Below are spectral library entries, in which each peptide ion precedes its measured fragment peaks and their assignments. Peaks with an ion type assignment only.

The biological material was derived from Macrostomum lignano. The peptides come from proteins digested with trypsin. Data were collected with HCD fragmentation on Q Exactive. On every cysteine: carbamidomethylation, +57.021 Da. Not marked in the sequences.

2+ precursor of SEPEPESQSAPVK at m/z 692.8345
  101.071|19 [immonium Q]
  102.056|74 [immonium E]
  129.103|92 [y(1)-H2O]
  130.086|31 [y(1)-NH3]
  147.113|86 [y(1)]
  169.133|20 [internal-PV-CO]
  189.087|248 [a(2)]
  197.129|11 [internal-PV]
  199.072|32 [b(2)-H2O]
  199.108|592 [internal-EP-CO]
  209.092|34 [internal-EP-H2O]
  217.082|170 [b(2)]
  227.103|794 [internal-EP]
  246.181|21 [y(2)]
  296.125|21 [b(3)-H2O]
  314.135|65 [b(3)]
  343.234|162 [y(3)]
  414.272|49 [y(4)]
  425.167|11 [b(4)-H2O]
  442.194|41 [internal-PESQ]
  443.178|21 [b(4)]
  453.201|23 [internal-EPEP]
  462.744|19 [y(9)-H2O++]
  471.749|314 [y(9)++]
  501.304|67 [y(5)]
  575.791|20 [y(11)-H2O++]
  584.796|78 [y(11)++]
  600.263|67 [internal-PESQSA]
  629.364|26 [y(6)]
  716.395|157 [y(7)]
  845.438|60 [y(8)]
  924.478|26 [y(9)-H2O]
  942.490|999 [y(9)]
  1053.522|11 [y(10)-H2O]
  1071.533|65 [y(10)]
  1168.586|185 [y(11)]
Certainty: 0.99

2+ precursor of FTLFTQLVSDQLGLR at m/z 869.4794
  101.071|212 [immonium Q]
  120.081|755 [immonium F]
  175.119|412 [y(1)]
  212.103|170 [internal-TQ-H2O]
  215.139|175 [internal-TL]
  221.128|419 [a(2)]
  230.113|166 [internal-TQ]
  231.112|928 [b(2)-H2O]
  244.092|92 [internal-DQ]
  249.123|498 [b(2)]
  344.196|999 [b(3)-H2O]
  345.223|272 [y(3)]
  362.207|219 [b(3)]
  586.366|549 [y(5)]
  701.391|126 [y(6)]
  788.424|733 [y(7)]
  887.494|651 [y(8)]
  1000.578|939 [y(9)]
  1128.634|179 [y(10)]
  1229.679|292 [y(11)]
  1376.745|138 [y(12)]
Certainty: 0.99

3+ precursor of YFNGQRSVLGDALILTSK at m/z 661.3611
  120.081|387 [immonium F]
  129.102|81 [y(1)-H2O]
  130.086|31 [y(1)-NH3]
  136.076|999 [immonium Y]
  147.113|46 [y(1)]
  216.134|28 [y(2)-H2O]
  227.176|16 [internal-LI]
  234.145|120 [y(2)]
  283.144|452 [a(2)]
  311.139|68 [b(2)]
  335.192|157 [y(3)]
  357.177|35 [internal-LGDA]
  448.276|122 [y(4)]
  561.360|61 [y(5)]
  674.444|35 [y(6)]
  745.481|29 [y(7)]
  779.448|39 [y(15)++]
  836.472|145 [y(16)++]
  910.004|46 [y(17)++]
  917.529|50 [y(9)]
  952.459|36 [b(8)]
Certainty: 0.99